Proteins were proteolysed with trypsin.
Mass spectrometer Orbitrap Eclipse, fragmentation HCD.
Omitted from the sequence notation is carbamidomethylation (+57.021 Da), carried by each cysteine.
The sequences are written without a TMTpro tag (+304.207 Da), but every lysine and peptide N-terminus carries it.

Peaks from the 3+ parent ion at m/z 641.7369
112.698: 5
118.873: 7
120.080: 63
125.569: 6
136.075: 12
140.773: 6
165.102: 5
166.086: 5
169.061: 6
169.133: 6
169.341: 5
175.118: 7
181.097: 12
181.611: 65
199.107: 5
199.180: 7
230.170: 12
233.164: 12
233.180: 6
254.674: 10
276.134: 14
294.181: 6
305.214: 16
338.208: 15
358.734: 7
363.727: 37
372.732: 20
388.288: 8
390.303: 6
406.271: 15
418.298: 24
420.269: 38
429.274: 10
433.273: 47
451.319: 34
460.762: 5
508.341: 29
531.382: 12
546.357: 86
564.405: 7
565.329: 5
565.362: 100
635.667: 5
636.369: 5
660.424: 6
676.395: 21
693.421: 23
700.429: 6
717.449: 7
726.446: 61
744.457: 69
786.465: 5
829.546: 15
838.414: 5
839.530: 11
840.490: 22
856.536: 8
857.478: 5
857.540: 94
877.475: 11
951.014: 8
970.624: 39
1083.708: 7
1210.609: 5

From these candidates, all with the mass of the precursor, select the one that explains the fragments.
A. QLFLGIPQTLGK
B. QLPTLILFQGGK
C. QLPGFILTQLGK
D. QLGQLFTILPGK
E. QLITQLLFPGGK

The answer is B.

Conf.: confident, 99%
Fragment ions:
ion	m/z
y1	451.319
y2	508.341
y2++	254.674
y3	565.362
y4	693.421
y5	840.490
b1	433.273
b2	546.357
b4	744.457
b5	857.540
b6	970.624
b7	1083.708
y4-NH3	676.395
b4-H2O	726.446
b5-H2O	839.530
a5	829.546
int PT-H2O	181.097
int PT	199.107
int FQ	276.134
imm(F)	120.080
cleaved tag	305.214